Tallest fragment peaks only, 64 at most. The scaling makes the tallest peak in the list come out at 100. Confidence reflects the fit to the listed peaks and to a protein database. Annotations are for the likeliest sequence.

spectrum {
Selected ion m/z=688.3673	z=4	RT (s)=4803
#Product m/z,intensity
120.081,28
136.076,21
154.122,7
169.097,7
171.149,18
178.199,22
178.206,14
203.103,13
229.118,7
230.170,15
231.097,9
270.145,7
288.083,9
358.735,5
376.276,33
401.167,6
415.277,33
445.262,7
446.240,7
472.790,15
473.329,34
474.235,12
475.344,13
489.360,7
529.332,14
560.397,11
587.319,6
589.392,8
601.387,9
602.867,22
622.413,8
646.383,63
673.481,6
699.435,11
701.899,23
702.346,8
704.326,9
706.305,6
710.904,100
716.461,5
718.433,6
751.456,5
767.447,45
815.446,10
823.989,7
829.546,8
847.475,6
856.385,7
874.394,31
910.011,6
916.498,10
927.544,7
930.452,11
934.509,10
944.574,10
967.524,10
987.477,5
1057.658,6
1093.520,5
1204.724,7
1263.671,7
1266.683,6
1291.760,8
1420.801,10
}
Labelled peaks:
- y1 +K[TMT6plex], 376.276
- y2 +P, 473.329
- y4 +SR, 716.461
- y4++, 358.735
- y5 +I, 829.546
- y5++, 415.277
- y6 +D, 944.574
- y6++, 472.790
- y7 +L, 1057.658
- y7++, 529.332
- y8 +F, 1204.724
- y8++, 602.867
- y9 +S, 1291.760
- y9++, 646.383
- y10 +E, 1420.801
- y10++, 710.904
- y11++ +I, 767.447
- y12++ +L, 823.989
- y14++ +GD, 910.011
- y15++ +D, 967.524
- b2 +TE, 231.097
- b7, 704.326
- y4-NH3, 699.435
- y6-NH3, 927.544
- y10-H2O++, 701.899
- a2, 203.103
- int(PA), 169.097
- int(ID), 229.118
- int(PAT), 270.145
- int(DGD), 288.083
- int(IDGD), 401.167
- int(PATGF), 474.235
- int(PATGFI), 587.319
- Imm-F, 120.081
- cleaved tag, 230.170
Assignment: TEPATGFIDGDLIESFLDISRPK[TMT6plex]
Probability: 99%
Modifications: a TMT 6/10/11-plex tag on K23
Precursor error: +0.9 ppm
Matched intensity: 68%
Cleavages seen: 15 of 22
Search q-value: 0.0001
Protein match: DNA damage-binding protein 1 (Ddb1, Q3U1J4)
Order not shown by the fragments: T1-E2, P3-F7, G10-D11, S20-R21

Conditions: Species of origin: Mus musculus. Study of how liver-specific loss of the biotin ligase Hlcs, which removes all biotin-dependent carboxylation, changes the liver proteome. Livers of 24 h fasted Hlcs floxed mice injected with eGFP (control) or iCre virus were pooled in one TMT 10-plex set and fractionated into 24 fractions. Sample conditions: run type: fraction series; material: liver; genotype: Hlcs floxed; time: 24 h fasted; tmt mix: eGFP-injected control and iCre-injected Hlcs liver knockout; fraction: 5. The enzyme used for digestion was trypsin. MS2 spectra: HCD, acquired on Orbitrap Fusion Lumos.